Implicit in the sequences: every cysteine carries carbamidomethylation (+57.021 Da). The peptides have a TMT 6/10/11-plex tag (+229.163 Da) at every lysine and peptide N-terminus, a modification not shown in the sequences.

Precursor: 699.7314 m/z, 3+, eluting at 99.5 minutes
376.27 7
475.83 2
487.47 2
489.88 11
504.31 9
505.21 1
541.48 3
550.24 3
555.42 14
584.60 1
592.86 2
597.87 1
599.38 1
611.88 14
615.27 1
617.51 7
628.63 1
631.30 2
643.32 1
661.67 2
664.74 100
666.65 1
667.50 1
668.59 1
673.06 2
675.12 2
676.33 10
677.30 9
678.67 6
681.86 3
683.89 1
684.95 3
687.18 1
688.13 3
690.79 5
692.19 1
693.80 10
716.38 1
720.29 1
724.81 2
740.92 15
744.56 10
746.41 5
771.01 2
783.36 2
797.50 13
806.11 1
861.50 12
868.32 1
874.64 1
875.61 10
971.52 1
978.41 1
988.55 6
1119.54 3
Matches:
- AVSSGLPHMIEELQK (secure, 99%)
Calculated monoisotopic mass: 2096.1706 Da; Intensity explained: 47%; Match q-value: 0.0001; Taxon: Mus musculus; Neutral mass: 2096.172 Da
Fragment annotation:
- b(12)^2, 740.92
- b(9)^2, 555.42
- b(10)^2, 611.88
- b(13)^2, 797.50
- b(14)^2, 861.50
- b(8)^2 or y(10)^3, 489.88
- y(5), 875.61
- b(6), 744.56
- precursor-H2O^3, 693.80
- b(11)^2, 676.33
- y(2), 504.31
- y(3), 617.51
- y(1), 376.27
- y(6), 988.55
- y(4), 746.41
- y(7), 1119.54
- y(2) M+1, 505.21

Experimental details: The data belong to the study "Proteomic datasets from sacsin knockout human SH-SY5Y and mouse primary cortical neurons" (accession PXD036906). The origin of the sample is Mus musculus. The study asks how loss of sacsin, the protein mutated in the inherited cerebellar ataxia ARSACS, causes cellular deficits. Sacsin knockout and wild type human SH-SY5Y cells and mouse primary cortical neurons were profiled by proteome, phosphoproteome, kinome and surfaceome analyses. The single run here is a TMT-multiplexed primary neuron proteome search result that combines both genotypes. Proteolysis was carried out with trypsin. How were the ions fragmented? By CID. Fragment tolerance: 0.5 m/z.